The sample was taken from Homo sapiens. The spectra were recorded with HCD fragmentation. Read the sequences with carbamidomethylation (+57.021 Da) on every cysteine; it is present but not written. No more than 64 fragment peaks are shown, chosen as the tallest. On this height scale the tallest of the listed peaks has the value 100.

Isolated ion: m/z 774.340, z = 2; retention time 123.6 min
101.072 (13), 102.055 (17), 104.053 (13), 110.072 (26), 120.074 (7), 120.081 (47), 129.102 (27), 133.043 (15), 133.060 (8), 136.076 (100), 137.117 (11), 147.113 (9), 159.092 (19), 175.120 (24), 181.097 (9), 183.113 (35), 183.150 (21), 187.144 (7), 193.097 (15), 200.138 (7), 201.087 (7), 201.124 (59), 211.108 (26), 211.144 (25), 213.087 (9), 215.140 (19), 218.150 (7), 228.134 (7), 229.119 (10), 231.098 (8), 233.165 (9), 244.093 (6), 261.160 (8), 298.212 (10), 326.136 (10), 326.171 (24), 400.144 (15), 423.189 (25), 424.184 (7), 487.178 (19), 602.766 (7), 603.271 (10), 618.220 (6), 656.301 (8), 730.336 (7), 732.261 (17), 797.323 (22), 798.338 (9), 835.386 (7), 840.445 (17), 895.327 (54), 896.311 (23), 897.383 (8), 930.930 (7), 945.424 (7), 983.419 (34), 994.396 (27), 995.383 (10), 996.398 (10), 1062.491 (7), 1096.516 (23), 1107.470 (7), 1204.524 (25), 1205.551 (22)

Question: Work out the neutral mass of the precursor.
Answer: By the relation M = (m/z − 1.00728) × 2, M is 1546.665 Da.

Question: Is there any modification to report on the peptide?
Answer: The answer is no.

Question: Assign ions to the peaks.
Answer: 102.055 = a1; 104.053 = Imm-M; 110.072 = Imm-H; 136.076 = Imm-Y; 183.150 = int. PL-CO; 201.124 = a2; 211.108 = b2-H2O; 211.144 = int. PL; 213.087 = int. DP; 229.119 = b2; 326.136 = b3-H2O; 326.171 = int. DPL; 400.144 = y3; 423.189 = b4-H2O; 487.178 = y4; 602.766 = y10²⁺; 618.220 = y5; 732.261 = y6; 895.327 = y7; 994.396 = y8; 1107.470 = y9; 1204.524 = y10

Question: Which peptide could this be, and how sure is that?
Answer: EVDPLVYNMSHED
ID confidence: confident, 99%

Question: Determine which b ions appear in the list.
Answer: b2.

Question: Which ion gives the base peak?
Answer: At m/z 136.076 the ion is Imm-Y, which denotes the immonium ion of tyrosine.

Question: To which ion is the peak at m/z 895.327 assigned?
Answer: The identity of the m/z 895.327 peak is y7: the last 7 residues (YNMSHED), charge 1+.